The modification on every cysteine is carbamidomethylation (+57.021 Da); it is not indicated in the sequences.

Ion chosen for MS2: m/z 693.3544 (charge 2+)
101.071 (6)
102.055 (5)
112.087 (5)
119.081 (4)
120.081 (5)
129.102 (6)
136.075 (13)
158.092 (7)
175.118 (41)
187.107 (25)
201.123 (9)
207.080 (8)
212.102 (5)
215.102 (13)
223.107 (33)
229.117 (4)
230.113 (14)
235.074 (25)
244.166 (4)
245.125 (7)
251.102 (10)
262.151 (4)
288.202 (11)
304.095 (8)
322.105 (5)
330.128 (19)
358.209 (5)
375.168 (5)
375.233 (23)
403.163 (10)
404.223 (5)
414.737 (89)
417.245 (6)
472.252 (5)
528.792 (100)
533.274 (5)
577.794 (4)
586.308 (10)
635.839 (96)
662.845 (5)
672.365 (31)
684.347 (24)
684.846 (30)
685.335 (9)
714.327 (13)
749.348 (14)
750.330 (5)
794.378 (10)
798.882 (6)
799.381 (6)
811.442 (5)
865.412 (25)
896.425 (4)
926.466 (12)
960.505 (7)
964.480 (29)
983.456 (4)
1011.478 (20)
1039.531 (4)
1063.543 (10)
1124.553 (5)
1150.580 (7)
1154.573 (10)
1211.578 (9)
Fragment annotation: y1+ +R = 175.118, y2+ +S = 262.151, y3+ +L = 375.233, y6+ +PAE = 672.365, y7++ +R = 414.737, y8++ +D = 472.252, y9++ +L = 528.792, y10++ +D = 586.308, y11++ +V = 635.839, b2+ +DV = 215.102, b3+ +D = 330.128, b9+ = 1011.478, b10+ +L = 1124.553, b11+ +S = 1211.578, y1-NH3+ = 158.092, y2-NH3+ = 245.125, y3-NH3+ = 358.209, y7-NH3+ = 811.442, y8-NH3+ = 926.466, y10-NH3+ = 1154.573, y10-NH3++ = 577.794, b8-NH3+ = 865.412, a2+ = 187.107, prec-H2O++ = 684.347, prec-NH3++ = 684.846, int(LS) = 201.123, int(DL) = 229.117, immonium E = 102.055, immonium R-NH3 = 112.087
Possible sequences:
* DVDLDRPAELSR - confident, 99%
Explained intensity: 67%
Bond coverage: 9 of 11
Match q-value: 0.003
Taxon: Marchantia polymorpha
Observed mass: 1384.694 Da

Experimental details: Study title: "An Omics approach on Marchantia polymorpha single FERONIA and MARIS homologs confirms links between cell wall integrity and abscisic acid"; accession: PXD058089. Sample species: Marchantia polymorpha. The sample: run type: fraction series; material: thallus with rhizoids; pooled conditions: Tak-1, Tak-2, Mpfer-1, Mpmri-1; extract: strong cation exchange fractionation; fraction: SCX fraction 6. Proteins were digested with trypsin. Instrument and fragmentation method: Q Exactive Plus, HCD.